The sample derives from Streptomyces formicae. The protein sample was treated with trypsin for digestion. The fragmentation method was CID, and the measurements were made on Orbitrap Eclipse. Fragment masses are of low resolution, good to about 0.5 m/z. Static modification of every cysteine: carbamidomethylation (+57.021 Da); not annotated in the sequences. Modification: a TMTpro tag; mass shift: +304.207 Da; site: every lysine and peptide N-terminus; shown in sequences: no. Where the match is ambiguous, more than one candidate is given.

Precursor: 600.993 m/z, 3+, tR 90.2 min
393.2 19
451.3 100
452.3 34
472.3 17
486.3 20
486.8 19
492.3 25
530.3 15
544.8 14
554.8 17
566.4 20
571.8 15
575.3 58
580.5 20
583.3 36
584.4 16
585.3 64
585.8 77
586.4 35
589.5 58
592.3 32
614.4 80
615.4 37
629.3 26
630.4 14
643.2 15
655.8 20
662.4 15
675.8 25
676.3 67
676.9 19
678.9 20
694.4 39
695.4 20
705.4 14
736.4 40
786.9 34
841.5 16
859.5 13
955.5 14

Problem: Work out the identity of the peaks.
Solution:
y3 393.2
y4 492.3
y5 629.3
y5 13C 630.4
b8(2+) 655.8
y11(2+) 675.8
b3 694.4
b3 13C 695.4
b4 841.5
y7 859.5

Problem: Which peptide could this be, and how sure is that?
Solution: FLEFTTEHVFAR (0.99)

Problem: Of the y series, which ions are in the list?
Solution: y3, y4, y5, y7 and y11.

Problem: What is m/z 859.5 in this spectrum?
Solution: The annotation at m/z 859.5 is y7, which stands for the last 7 residues (TEHVFAR), charge 1+.

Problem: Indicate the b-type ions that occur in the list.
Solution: b3, b4 and b8.